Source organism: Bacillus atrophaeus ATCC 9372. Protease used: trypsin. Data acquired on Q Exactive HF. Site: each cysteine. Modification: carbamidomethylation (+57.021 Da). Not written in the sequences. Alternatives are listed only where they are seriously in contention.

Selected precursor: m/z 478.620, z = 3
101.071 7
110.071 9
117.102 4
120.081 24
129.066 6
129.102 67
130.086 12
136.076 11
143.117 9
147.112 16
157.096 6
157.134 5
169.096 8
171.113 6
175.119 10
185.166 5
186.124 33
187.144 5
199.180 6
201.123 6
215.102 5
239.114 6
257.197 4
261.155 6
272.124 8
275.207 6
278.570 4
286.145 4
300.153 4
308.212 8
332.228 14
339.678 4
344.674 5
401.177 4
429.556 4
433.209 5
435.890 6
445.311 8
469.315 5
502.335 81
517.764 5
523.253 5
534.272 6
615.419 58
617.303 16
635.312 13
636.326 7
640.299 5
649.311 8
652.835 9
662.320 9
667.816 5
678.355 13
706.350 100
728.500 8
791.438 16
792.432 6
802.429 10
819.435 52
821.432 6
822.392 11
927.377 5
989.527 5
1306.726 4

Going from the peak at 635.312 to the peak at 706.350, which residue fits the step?
The match is alanine (A): gap 71.038, residue mass 71.037.

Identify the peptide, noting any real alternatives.
- ERFTTAILGLGKK [secure, 99%]

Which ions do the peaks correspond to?
y1	147.112
y2	275.207
y3	332.228
y4	445.311
y5	502.335
y6	615.419
y6 2+	308.212
y7	728.500
b5	635.312
b6	706.350
b7	819.435
y1-H2O	129.102
y1-NH3	130.086
y2-H2O	257.197
b5-H2O	617.303
b6-H2O 2+	344.674
a6	678.355
a7	791.438
internal LG-CO	143.117
internal LG	171.113
internal GK	186.124
immonium F	120.081

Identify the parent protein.
33 kDa chaperonin (hslO, A0ABM5M3H8), residues 240 to 252.

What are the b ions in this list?
b5, b6 and b7.

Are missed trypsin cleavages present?
Total missed: 2 (after R2 and K12).

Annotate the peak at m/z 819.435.
You are looking at b7 at m/z 819.435, which corresponds to the first 7 residues (ERFTTAI), charge 1+.